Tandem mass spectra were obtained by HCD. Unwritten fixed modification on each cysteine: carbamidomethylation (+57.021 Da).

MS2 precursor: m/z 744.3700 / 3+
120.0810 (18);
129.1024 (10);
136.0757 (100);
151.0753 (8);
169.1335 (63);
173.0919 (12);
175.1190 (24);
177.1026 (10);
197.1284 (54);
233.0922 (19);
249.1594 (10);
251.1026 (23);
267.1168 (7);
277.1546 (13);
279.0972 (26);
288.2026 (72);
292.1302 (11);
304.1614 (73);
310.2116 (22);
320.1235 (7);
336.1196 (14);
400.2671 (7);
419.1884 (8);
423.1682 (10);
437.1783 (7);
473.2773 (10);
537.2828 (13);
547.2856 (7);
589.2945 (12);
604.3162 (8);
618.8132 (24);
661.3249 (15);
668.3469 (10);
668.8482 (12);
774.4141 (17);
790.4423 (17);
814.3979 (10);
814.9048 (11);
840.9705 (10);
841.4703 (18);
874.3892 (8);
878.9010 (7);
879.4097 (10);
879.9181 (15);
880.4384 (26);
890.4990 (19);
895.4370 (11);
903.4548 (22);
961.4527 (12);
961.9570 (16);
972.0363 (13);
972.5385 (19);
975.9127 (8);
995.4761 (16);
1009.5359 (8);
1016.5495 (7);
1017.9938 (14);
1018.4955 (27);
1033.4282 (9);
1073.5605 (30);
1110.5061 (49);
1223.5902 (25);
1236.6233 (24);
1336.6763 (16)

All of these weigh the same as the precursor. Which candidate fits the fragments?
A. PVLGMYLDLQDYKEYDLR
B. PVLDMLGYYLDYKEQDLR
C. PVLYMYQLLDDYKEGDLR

Best fit: C

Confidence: very strong
Explained peaks: 136.0757 = imm. Y, 169.1335 = a2, 175.1190 = y1, 197.1284 = b2, 249.1594 = int(LY-CO), 251.1026 = int(DY-CO), 277.1546 = int(LY), 279.0972 = int(DY), 288.2026 = y2, 292.1302 = int(YQ), 310.2116 = b3, 423.1682 = int(MYQ), 473.2773 = b4, 589.2945 = y5, 604.3162 = b5, 668.8482 = y11++, 814.3979 = y13++, 814.9048 = y13++ 13C, 879.9181 = y14++, 895.4370 = b7, 961.4527 = y15++, 961.9570 = y15++ 13C, 995.4761 = y8, 1017.9938 = y16++, 1018.4955 = y16++ 13C, 1110.5061 = y9, 1223.5902 = y10, 1236.6233 = b10, 1336.6763 = y11